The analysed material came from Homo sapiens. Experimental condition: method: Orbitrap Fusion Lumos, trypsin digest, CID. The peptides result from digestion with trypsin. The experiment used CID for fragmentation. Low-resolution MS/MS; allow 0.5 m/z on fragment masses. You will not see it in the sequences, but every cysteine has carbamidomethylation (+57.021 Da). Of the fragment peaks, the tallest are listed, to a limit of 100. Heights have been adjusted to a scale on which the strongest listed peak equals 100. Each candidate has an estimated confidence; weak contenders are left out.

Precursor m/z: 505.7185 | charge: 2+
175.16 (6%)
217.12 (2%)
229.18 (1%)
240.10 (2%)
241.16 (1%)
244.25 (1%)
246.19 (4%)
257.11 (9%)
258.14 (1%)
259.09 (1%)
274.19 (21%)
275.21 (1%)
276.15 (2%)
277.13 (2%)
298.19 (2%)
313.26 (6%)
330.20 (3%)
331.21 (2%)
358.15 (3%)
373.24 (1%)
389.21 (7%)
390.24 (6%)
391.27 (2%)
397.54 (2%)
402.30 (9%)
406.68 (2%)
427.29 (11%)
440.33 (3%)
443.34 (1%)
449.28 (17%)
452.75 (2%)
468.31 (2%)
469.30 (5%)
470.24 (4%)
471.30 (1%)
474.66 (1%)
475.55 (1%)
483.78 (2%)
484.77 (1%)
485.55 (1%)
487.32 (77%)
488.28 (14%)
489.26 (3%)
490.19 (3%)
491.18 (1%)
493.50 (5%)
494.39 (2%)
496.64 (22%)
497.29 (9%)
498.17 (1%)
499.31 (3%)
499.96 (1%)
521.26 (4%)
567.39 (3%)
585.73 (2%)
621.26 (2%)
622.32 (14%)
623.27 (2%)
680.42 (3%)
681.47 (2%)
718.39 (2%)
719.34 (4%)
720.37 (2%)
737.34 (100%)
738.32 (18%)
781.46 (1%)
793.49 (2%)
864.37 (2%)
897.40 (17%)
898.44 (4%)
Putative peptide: LCDTMNEK
Match probability: 99%
Modifications: only the fixed ones
Formula: C39H67N11O16S2
Monoisotopic mass: 1009.4209 Da
Precursor error: +1.6 ppm
Matched intensity: 53%
Cleavages seen: 5 of 7
Neutral mass: 1009.422 Da
Stretches of unproven order: N6-K8
What each peak is: 390.24 y3, 521.26 y4, 622.32 y5, 737.34 y6, 897.40 y7, 449.28 y7^2+, 274.19 b2, 389.21 b3, 719.34 y6-H2O, 257.11 b2-NH3, 246.19 a2, 496.64 parent-H2O^2+, 391.27 y3 isotope, 623.27 y5 isotope, 738.32 y6 isotope, 898.44 y7 isotope